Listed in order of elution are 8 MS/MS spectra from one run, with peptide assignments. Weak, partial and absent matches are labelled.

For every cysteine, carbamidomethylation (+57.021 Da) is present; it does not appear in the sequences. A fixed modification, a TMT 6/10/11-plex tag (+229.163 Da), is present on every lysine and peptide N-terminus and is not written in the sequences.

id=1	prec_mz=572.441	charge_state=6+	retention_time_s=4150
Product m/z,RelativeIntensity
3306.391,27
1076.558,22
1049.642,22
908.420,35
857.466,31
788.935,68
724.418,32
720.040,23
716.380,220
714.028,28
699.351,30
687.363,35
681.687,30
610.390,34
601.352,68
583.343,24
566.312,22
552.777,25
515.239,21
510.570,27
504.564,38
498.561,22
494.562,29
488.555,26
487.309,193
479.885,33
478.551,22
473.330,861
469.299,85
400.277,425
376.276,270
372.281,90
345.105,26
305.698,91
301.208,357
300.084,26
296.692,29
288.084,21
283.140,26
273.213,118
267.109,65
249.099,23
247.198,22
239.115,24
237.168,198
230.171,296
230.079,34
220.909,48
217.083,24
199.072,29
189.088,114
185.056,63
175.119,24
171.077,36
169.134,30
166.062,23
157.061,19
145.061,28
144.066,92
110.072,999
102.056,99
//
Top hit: AVSNDNEDTNGDGVHEITSRDS(ph)PVHPK picked at isotope +1 (55%); or AVSNDNEDTNGDGVHEITS(ph)RDSPVHPK picked at isotope +1 (20%); or AVSNDNEDTNGDGVHEIT(ph)SRDSPVHPK picked at isotope +1 (15%)
Localization is not certain.
Precursor neutral mass: 3428.602 Da (M+1 peak)
Ion assignments (top candidate): 102.06 -> imm(E), 110.07 -> imm(H), 171.08 -> int TS-H2O, 189.09 -> int TS, 199.07 -> int DT-H2O, 217.08 -> int DT, 230.08 -> int ND, 230.17 -> cleaved tag, 237.17 -> y2²⁺, 239.12 -> int HE-CO, 249.10 -> int HE-H2O, 267.11 -> int HE, 273.21 -> a1, 301.21 -> b1, 305.70 -> y3²⁺, 372.28 -> a2, 376.28 -> y1, 400.28 -> b2, 469.30 -> b3-H2O, 473.33 -> y2, 487.31 -> b3, 583.34 -> b4-H2O, 601.35 -> b4, 610.39 -> y3, 699.35 -> b5-NH3, 716.38 -> b5, 724.42 -> y11-H3PO4²⁺, 788.94 -> y12-H3PO4²⁺, 857.47 -> y13-H3PO4²⁺

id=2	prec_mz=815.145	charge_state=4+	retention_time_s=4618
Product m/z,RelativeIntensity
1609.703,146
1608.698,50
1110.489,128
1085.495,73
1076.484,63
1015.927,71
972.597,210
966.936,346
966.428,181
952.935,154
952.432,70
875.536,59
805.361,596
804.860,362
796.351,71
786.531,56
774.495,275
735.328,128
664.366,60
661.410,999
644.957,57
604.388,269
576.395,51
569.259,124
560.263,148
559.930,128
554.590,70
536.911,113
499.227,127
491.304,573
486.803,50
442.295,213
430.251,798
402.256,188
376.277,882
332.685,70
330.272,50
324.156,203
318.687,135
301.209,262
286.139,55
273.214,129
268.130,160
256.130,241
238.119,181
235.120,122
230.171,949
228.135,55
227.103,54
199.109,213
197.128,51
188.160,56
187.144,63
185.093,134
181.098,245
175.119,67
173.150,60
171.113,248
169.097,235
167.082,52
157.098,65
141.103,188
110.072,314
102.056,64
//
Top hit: AEPHSEDDSRDAS(ph)PPEPASPTIGLDK picked at isotope +1 (85%); or AEPHSEDDS(ph)RDASPPEPASPTIGLDK picked at isotope +1 (10%)
Localization is not certain.
Precursor neutral mass: 3256.551 Da (M+1 peak)
Ion assignments (top candidate): 102.06 -> imm(E), 110.07 -> imm(H), 141.10 -> int PA-CO, 157.10 -> int SP-CO, 167.08 -> int SP-H2O, 169.10 -> int PA, 171.11 -> int IG, 181.10 -> int PT-H2O, 185.09 -> int SP, 199.11 -> int PT, 227.10 -> int EP, 230.17 -> cleaved tag, 235.12 -> int PH, 238.12 -> int PAS-H2O, 256.13 -> int PAS, 268.13 -> int SPT-H2O, 273.21 -> a1, 286.14 -> int SPT, 301.21 -> b1, 324.16 -> int PPE, 332.69 -> b4²⁺, 376.28 -> y1, 402.26 -> a2, 430.25 -> b2, 486.80 -> y7²⁺, 491.30 -> y2, 604.39 -> y3, 661.41 -> y4, 664.37 -> b4, 774.50 -> y5, 804.86 -> b13-H3PO4²⁺, 805.36 -> b13-H3PO4²⁺+i, 875.54 -> y6, 966.43 -> b16-H3PO4²⁺, 966.94 -> b16-H3PO4²⁺+i, 972.60 -> y7, 1110.49 -> b8

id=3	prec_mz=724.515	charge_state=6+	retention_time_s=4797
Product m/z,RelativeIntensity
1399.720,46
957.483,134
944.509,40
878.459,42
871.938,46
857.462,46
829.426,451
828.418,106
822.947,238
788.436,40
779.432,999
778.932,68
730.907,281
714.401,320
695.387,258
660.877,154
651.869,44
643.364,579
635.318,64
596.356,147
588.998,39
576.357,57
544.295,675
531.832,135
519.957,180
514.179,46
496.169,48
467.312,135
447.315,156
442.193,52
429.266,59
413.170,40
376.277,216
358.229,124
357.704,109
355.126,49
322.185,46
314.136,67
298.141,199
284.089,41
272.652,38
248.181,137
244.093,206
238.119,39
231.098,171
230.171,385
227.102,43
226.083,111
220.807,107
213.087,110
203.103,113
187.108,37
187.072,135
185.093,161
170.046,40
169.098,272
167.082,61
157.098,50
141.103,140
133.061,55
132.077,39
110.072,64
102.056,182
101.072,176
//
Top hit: QADVADQQTTELPAEN(deam)GETENQSPAS(ph)EEEKEAK (50%); or QADVADQQTTELPAENGETENQSPAS(ph)EEEKEAK picked at isotope +1 (25%); or QADVADQQTTELPAENGETEN(deam)QSPAS(ph)EEEKEAK (10%)
The extra dalton could be deamidation or an isotope peak.
Precursor neutral mass: 4341.046 Da
Ion assignments (top candidate): 101.07 -> imm(Q), 102.06 -> imm(E), 141.10 -> int PA-CO, 157.10 -> int SP-CO, 167.08 -> int SP-H2O, 169.10 -> int PA, 185.09 -> int SP, 187.07 -> int AD, 203.10 -> int TT, 213.09 -> int TE-H2O, 230.17 -> cleaved tag, 231.10 -> int TE, 244.09 -> int DQ, 298.14 -> int PAE, 358.23 -> b1, 376.28 -> y1, 413.17 -> int PAEN(deam), 429.27 -> b2, 447.32 -> y2, 467.31 -> y4²⁺, 531.83 -> y5²⁺, 544.30 -> b3, 576.36 -> y3, 596.36 -> y6²⁺, 643.36 -> b4, 651.87 -> y7-H2O²⁺, 660.88 -> y7²⁺, 695.39 -> y8-H3PO4²⁺, 714.40 -> b5, 730.91 -> y9-H3PO4²⁺, 779.43 -> y10-H3PO4²⁺, 822.95 -> y11-H3PO4²⁺, 828.42 -> y10²⁺, 829.43 -> b6, 871.94 -> y11²⁺, 957.48 -> b7

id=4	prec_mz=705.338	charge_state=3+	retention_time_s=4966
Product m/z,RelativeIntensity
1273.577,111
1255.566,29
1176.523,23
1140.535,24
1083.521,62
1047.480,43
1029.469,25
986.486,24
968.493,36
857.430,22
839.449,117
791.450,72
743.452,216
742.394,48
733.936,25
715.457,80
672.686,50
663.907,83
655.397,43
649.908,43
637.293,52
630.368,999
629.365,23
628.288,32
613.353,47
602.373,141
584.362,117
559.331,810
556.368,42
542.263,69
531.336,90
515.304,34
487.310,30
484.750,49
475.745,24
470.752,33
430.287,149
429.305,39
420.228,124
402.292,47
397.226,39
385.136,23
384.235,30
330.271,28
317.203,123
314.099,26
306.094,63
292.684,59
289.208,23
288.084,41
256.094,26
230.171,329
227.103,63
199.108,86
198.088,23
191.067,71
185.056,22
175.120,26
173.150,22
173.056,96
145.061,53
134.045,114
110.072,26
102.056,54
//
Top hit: SLEAIPEKAS(ph)DEN(deam)GD (90%)
Precursor neutral mass: 2112.992 Da
Ion assignments: 102.06 -> imm(E), 134.05 -> y1, 173.06 -> y2-H2O, 191.07 -> y2, 199.11 -> int PE-CO, 227.10 -> int PE, 230.17 -> cleaved tag, 288.08 -> y3-H2O, 289.21 -> a1, 306.09 -> y3, 317.20 -> b1, 402.29 -> a2, 429.31 -> int KA, 430.29 -> b2, 487.31 -> int EK, 531.34 -> a3, 559.33 -> b3, 584.36 -> int PEK, 602.37 -> a4, 630.37 -> b4, 637.29 -> y10-H3PO4²⁺, 655.40 -> b8-NH3²⁺, 663.91 -> b8²⁺, 715.46 -> a5, 733.94 -> b10-H3PO4²⁺, 743.45 -> b5, 791.45 -> b11-H3PO4²⁺, 1047.48 -> y8-H3PO4, 1176.52 -> y9-H3PO4, 1273.58 -> y10-H3PO4

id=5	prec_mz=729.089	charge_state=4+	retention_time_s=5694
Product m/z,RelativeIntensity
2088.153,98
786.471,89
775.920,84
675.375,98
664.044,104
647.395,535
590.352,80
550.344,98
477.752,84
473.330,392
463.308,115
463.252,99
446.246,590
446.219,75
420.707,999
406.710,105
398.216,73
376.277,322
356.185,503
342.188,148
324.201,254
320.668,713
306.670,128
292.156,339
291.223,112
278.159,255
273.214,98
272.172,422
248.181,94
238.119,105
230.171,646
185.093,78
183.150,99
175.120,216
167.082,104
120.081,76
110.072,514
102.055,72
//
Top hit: TDHGAEIVYKS(ph)PVVS(ph)GDTS(ph)PR (25%); or TDHGAEIVYKSPVVS(ph)GDT(ph)S(ph)PR (20%); or TDHGAEIVYKS(ph)PVVSGDT(ph)S(ph)PR (20%); or TDHGAEIVY(ph)KSPVVS(ph)GDTS(ph)PR (5%)
Localization is not certain.
Precursor neutral mass: 2912.327 Da
Ion assignments (top candidate): 102.06 -> imm(E), 110.07 -> imm(H), 175.12 -> y1, 230.17 -> cleaved tag, 272.17 -> y2, 292.16 -> b3²⁺, 320.67 -> b4²⁺, 356.19 -> b5²⁺, 420.71 -> b6²⁺, 446.25 -> b2

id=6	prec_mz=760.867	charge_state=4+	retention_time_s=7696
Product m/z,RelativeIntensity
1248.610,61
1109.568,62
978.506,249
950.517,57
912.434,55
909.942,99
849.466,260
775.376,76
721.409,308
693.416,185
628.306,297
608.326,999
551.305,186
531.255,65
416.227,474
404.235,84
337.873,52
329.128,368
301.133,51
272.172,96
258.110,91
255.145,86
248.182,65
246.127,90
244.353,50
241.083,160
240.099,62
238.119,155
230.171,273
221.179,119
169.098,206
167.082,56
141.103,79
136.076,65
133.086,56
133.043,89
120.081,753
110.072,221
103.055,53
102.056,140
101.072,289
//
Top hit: SSFGIQEFPACIQAS(ph)PVHFPN(deam)GSPR (90%)
Precursor neutral mass: 3039.439 Da
Ion assignments: 101.07 -> imm(Q), 102.06 -> imm(E), 110.07 -> imm(H), 120.08 -> imm(F), 133.04 -> imm(C(cam)), 141.10 -> int PA-CO, 169.10 -> int PA, 230.17 -> cleaved tag, 240.10 -> int QE-H2O, 255.15 -> y2-NH3, 258.11 -> int QE, 272.17 -> y2, 329.13 -> int PAC, 404.24 -> b2, 416.23 -> y4, 531.26 -> y5, 551.31 -> b3, 608.33 -> b4, 628.31 -> y6, 693.42 -> a5, 721.41 -> b5, 775.38 -> y7, 849.47 -> b6, 912.43 -> y8, 950.52 -> a7, 978.51 -> b7, 1248.61 -> y12-H3PO4

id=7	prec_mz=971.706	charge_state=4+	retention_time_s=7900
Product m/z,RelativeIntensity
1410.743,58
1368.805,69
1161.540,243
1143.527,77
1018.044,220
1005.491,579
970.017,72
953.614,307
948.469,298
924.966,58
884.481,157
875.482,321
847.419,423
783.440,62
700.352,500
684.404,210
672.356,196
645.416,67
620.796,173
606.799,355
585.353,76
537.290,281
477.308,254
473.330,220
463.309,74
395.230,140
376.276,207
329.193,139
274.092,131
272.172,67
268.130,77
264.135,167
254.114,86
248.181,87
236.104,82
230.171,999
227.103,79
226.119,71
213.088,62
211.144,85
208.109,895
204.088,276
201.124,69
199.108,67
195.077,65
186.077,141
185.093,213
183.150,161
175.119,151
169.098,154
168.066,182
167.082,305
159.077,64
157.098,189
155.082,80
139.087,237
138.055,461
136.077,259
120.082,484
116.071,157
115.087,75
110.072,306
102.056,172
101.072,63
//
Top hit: GYSYFTGSS(ph)PPLS(ph)PSTPSESPTFS(ph)PGKLGPR (70%); or GYSYFTGS(ph)SPPLS(ph)PSTPSESPTFS(ph)PGKLGPR (10%)
Localization is not certain.
Precursor neutral mass: 3882.795 Da
Ion assignments (top candidate): 102.06 -> imm(E), 120.08 -> imm(F), 136.08 -> imm(Y), 175.12 -> y1, 230.17 -> cleaved tag, 272.17 -> y2, 329.19 -> y3, 477.31 -> y7²⁺, 537.29 -> b3, 585.35 -> y9-H3PO4²⁺, 672.36 -> a4, 684.40 -> y11-H3PO4²⁺, 700.35 -> b4, 847.42 -> b5, 884.48 -> y15-H3PO4²⁺, 924.97 -> y15-NH3²⁺, 948.47 -> b6, 953.61 -> y7, 1005.49 -> b7, 1161.54 -> b9-H3PO4

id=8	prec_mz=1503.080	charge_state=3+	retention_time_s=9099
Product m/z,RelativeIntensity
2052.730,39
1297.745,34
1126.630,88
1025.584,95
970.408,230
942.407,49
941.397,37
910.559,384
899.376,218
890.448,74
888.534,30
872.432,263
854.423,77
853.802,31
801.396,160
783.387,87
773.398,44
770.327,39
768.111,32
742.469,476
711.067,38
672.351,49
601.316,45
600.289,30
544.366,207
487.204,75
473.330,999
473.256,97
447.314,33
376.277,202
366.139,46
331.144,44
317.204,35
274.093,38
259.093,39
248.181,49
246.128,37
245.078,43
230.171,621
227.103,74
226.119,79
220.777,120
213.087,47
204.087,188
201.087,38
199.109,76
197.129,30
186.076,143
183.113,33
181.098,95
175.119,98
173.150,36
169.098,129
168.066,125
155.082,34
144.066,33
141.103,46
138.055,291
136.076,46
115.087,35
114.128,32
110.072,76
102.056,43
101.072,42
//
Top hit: SSS(ph)QAEAPPGSDSTNNALSLLDEELLCLGLTDPAPTAPK picked at isotope +2 (40%); or SS(ph)SQAEAPPGSDSTNNALSLLDEELLCLGLTDPAPTAPK picked at isotope +2 (35%); or SS(ph)SQAEAPPGSDSTNN(deam)ALSLLDEELLCLGLTDPAPTAPK picked at isotope +1 (5%); or SS(ph)SQAEAPPGSDSTN(deam)NALSLLDEELLCLGLTDPAPTAPK picked at isotope +1 (5%)
Precursor neutral mass: 4506.218 Da (M+2 peak)
Ion assignments (top candidate): 101.07 -> imm(Q), 102.06 -> imm(E), 141.10 -> int AP-CO, 155.08 -> int PG, 169.10 -> int AP, 181.10 -> int PT-H2O, 199.11 -> int PT, 201.09 -> int AE, 213.09 -> int DP, 230.17 -> cleaved tag, 245.08 -> int DE, 259.09 -> int EE, 317.20 -> b1, 331.14 -> int CLG, 376.28 -> y1, 473.26 -> b3-H3PO4, 473.33 -> y2, 487.20 -> int LDEE, 544.37 -> y3, 601.32 -> b4-H3PO4, 672.35 -> b5-H3PO4, 742.47 -> y5, 770.33 -> b5, 801.40 -> b6-H3PO4, 872.43 -> b7-H3PO4, 899.38 -> b6, 910.56 -> y7, 970.41 -> b7, 1025.58 -> y8, 1126.63 -> y9

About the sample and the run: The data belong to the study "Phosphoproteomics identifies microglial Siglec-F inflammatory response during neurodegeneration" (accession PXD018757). The sample derives from Mus musculus. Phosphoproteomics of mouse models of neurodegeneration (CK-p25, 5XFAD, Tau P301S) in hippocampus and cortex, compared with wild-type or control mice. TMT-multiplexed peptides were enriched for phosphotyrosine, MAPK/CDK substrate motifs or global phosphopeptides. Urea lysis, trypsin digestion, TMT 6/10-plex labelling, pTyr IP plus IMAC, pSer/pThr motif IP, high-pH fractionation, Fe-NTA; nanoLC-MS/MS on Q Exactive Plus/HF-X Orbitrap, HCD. Sample conditions: method: TMT labelled, phosphopeptide enrichment, LC-MS/MS. Protease used: trypsin. The technique used to fragment the peptides was HCD.